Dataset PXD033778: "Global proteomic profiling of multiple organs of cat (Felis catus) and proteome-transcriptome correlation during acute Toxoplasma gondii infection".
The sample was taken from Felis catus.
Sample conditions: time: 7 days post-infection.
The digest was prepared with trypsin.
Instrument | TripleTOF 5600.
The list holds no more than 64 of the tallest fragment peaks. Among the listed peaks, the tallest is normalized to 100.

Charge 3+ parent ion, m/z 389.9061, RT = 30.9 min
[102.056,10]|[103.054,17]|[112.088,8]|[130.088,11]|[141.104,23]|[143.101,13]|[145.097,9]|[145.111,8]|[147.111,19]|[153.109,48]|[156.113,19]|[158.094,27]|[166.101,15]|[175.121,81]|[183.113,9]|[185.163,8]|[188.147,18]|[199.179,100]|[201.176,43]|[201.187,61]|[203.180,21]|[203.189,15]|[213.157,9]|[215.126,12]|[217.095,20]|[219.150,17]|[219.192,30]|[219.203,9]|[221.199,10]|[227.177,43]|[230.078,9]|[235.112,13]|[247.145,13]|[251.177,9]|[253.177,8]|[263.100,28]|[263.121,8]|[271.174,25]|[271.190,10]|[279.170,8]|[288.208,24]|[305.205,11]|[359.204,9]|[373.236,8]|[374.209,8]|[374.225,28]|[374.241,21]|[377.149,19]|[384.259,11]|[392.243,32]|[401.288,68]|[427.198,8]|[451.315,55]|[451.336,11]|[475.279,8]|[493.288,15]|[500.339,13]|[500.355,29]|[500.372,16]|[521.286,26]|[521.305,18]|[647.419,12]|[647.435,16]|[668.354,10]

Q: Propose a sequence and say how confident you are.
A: (itraq8)-SEFVILR, 99%

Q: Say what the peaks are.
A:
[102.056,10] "immonium E"|[103.054,17] "?"|[112.088,8] "immonium R-NH3"|[130.088,11] "?"|[141.104,23] "?"|[143.101,13] "?"|[145.097,9] "?"|[145.111,8] "?"|[147.111,19] "?"|[153.109,48] "?"|[156.113,19] "?"|[158.094,27] "y1-NH3"|[166.101,15] "?"|[175.121,81] "y1"|[183.113,9] "?"|[185.163,8] "?"|[188.147,18] "?"|[199.179,100] "?"|[201.176,43] "?"|[201.187,61] "?"|[203.180,21] "?"|[203.189,15] "?"|[213.157,9] "?"|[215.126,12] "?"|[217.095,20] "?"|[219.150,17] "?"|[219.192,30] "?"|[219.203,9] "?"|[221.199,10] "?"|[227.177,43] "?"|[230.078,9] "?"|[235.112,13] "?"|[247.145,13] "?"|[251.177,9] "?"|[253.177,8] "?"|[263.100,28] "?"|[263.121,8] "?"|[271.174,25] "y2-NH3"|[271.190,10] "?"|[279.170,8] "?"|[288.208,24] "y2"|[305.205,11] "?"|[359.204,9] "?"|[373.236,8] "?"|[374.209,8] "?"|[374.225,28] "?"|[374.241,21] "?"|[377.149,19] "?"|[384.259,11] "y3-NH3"|[392.243,32] "b1"|[401.288,68] "y3"|[427.198,8] "?"|[451.315,55] "?"|[451.336,11] "?"|[475.279,8] "?"|[493.288,15] "a2"|[500.339,13] "?"|[500.355,29] "y4"|[500.372,16] "?"|[521.286,26] "b2"|[521.305,18] "?"|[647.419,12] "y5"|[647.435,16] "?"|[668.354,10] "b3"

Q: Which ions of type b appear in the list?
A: b1, b2 and b3.

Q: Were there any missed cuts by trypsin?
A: Missed sites: 0.

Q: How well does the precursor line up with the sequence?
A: By calculation the m/z is 389.9061, which means an error of -0.1 ppm.

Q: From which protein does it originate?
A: Tyrosine--tRNA ligase (YARS1, A0ABI8AN20), residues 309 to 315.